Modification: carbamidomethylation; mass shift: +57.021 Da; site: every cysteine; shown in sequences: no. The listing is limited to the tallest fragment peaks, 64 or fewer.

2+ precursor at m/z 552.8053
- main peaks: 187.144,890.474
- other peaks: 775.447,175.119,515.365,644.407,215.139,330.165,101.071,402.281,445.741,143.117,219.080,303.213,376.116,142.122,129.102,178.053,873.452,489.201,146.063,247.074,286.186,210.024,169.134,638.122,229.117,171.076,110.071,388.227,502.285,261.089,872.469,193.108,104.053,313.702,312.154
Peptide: TIDMELVKR
Match probability: 99%
Formula: C47H85N13O15S
Share of listed intensity explained: 88%
Bond coverage: 8 of 8
Protein: Transforming growth factor beta-1 proprotein (TGFB1, P01137)
Peak identities:
  175.119 y1
  303.213 y2
  402.281 y3
  515.365 y4
  644.407 y5
  775.447 y6
  388.227 y6++
  890.474 y7
  445.741 y7++
  502.285 y8++
  215.139 b2
  330.165 b3
  286.186 y2-NH3
  313.702 y5-H2O++
  872.469 y7-H2O
  873.452 y7-NH3
  312.154 b3-H2O
  187.144 a2
  219.080 int(DM-CO)
  229.117 int(ID)
  247.074 int(DM)
  261.089 int(ME)
  376.116 int(DME)
  489.201 int(IDME)
  104.053 imm M

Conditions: In terms of species, the sample is from Homo sapiens. The study examines whether PAD2 enzymatically citrullinates the latency-associated peptide (LAP) of TGF-beta1 and maps the modified arginines. LAP incubated with PAD2 is compared with LAP alone by LC-MS/MS, partly using inclusion-list acquisition. Recombinant LAP of TGF-beta1 incubated with or without PAD2, digested and analysed by LC-MS/MS on a Q Exactive, including inclusion-list targeted MS/MS runs. Sample conditions: material: recombinant latency-associated peptide of TGF-beta1. The digest was prepared with trypsin. For these spectra the fragmentation method was HCD.